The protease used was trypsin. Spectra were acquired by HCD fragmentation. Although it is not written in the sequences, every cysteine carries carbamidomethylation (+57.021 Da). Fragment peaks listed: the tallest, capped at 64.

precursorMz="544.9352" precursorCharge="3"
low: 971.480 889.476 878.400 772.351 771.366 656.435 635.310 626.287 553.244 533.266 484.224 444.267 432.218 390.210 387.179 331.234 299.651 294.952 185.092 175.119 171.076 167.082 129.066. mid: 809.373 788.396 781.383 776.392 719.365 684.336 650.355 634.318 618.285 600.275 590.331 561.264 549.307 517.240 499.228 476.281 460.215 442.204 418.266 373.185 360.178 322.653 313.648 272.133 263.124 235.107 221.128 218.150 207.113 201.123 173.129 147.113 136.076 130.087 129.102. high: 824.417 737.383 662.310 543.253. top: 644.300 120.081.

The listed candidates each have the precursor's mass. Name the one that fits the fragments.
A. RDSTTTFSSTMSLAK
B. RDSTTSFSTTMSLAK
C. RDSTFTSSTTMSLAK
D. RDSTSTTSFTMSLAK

The answer is A. Matched fragment ions of the b and y series: 14 for A, 9 for B, 8 for C and 8 for D.

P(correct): 99%
Peak assignments: 147.113 = y1; 218.150 = y2; 331.234 = y3; 418.266 = y4; 549.307 = y5; 650.355 = y6; 737.383 = y7; 824.417 = y8; 971.480 = y9; 272.133 = b2; 460.215 = b4; 561.264 = b5; 662.310 = b6; 809.373 = b7; 129.102 = y1-H2O; 130.087 = y1-NH3; 201.123 = y2-NH3; 719.365 = y7-H2O; 442.204 = b4-H2O; 543.253 = b5-H2O; 644.300 = b6-H2O; 322.653 = b6-H2O++; 878.400 = b8-H2O; 432.218 = a4; 533.266 = a5; 634.318 = a6; 781.383 = a7; 207.113 = internal-FS-CO; 235.107 = internal-FS; 120.081 = imm. F